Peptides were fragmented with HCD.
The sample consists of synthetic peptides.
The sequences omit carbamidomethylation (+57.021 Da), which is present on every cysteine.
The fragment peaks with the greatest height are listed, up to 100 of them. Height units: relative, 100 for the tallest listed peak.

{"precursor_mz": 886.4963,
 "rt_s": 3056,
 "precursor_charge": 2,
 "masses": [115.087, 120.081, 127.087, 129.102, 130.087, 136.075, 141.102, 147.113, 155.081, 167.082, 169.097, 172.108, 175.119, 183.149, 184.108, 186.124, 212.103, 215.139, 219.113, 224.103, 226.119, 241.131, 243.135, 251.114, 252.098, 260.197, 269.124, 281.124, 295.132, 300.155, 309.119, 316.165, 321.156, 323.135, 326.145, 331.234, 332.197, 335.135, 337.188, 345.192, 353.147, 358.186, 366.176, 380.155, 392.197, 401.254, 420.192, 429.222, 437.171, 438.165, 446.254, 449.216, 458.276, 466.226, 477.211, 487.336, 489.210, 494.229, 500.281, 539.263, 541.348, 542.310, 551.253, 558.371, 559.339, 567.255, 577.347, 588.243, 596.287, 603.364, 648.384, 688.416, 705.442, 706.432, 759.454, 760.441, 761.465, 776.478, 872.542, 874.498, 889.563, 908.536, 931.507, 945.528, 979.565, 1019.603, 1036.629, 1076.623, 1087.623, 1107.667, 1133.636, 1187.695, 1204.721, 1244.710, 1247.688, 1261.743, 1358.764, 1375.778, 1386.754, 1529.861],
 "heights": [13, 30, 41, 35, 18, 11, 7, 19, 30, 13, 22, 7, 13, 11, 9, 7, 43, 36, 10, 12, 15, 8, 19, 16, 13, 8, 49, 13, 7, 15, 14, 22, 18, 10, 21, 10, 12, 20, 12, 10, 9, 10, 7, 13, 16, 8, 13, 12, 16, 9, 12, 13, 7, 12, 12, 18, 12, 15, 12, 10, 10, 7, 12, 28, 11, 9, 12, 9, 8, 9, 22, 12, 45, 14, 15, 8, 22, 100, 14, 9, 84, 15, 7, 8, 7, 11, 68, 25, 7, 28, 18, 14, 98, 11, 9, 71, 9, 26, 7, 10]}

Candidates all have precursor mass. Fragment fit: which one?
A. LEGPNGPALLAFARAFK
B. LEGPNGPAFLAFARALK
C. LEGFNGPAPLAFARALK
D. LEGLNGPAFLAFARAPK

B, LEGPNGPAFLAFARALK.

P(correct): 99%
Interpreted peaks:
y7	776.478
y11	1204.721
y8	889.563
y12	1261.743
y9	1036.629
internal-GPN	269.124
y6	705.442
internal-PN	212.103
internal-GP-CO	127.087
a2	215.139
y1-H2O	129.102
imm(F)	120.081
internal-GP	155.081
y5	558.371
y10	1107.667
y13	1375.778
internal-PA	169.097
internal-PAF	316.165
internal-GPNG	326.145
y1	147.113
b2	243.135
y4	487.336
y1-NH3	130.087
b3	300.155
y7-NH3	759.454
internal-GPA	226.119
b5-NH3	494.229
y8-NH3	872.542
y11-NH3	1187.695
y6-NH3	688.416
internal-AFL	332.197
internal-AFAR	446.254
y12-NH3	1244.710
y9-NH3	1019.603
y3	331.234
y15	1529.861
internal-AF	219.113
y5-NH3	541.348
y13-NH3	1358.764
internal-PN-CO	184.108
y2	260.197
internal-PA-CO	141.102
internal-PNGP	366.176